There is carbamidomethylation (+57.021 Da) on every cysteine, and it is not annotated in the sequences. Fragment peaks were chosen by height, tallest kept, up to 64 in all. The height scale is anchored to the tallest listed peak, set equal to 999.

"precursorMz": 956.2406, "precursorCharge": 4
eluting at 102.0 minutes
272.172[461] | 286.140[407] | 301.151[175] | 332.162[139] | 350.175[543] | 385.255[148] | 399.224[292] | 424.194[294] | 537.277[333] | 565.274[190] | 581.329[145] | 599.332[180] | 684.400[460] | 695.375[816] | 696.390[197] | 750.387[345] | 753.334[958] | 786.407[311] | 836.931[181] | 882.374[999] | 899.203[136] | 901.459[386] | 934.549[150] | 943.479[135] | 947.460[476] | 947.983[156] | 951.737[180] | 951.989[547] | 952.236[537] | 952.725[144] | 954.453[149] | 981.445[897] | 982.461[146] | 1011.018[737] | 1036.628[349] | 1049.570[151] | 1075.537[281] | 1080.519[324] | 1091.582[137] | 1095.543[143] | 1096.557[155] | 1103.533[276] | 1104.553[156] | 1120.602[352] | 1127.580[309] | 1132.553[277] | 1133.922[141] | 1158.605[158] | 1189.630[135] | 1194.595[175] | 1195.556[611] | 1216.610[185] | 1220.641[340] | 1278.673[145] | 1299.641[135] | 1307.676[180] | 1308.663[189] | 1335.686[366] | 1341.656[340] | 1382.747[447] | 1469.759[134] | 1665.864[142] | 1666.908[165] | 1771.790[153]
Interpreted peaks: y2 (272.172) | int(DLG) (286.140) | y3 (385.255) | b5 (424.194) | b6 (537.277) | y6 (684.400) | b8 (750.387) | b15++ (786.407) | b16++ (836.931) | b17++ (901.459) | y8 (934.549) | parent-H2O++++ (951.737) | parent-NH3++++ (951.989) | parent-NH3++++ M+1 (952.236) | y20++ (1011.018) | y9 (1049.570) | y21++ (1075.537) | b11 (1091.582) | y10 (1120.602) | y23++ (1194.595) | b36+++ (1216.610) | y12 (1278.673) | y13 (1335.686)
Peptide call: ASAGHLNVLLDTLEHTEPTGTTDLGSAADHLAEVLPR - 0.90
Mods: none
Precursor error: +2.6 ppm
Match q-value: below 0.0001
Protein match: DUF58 domain-containing protein (MXAN_6611, Q1CXZ4)
Measured neutral mass: 3820.933 Da
Residues the ladder does not order: A1-H5, N7-V8, L9-D11, T12-E14, P18-L24, S26-A27, H30-L31, A32-V34

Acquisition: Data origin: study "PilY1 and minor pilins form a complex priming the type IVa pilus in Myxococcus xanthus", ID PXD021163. The sample analysed here came from Myxococcus xanthus DK 1622. Proteins were proteolysed with trypsin. Mass spectrometer: Q Exactive.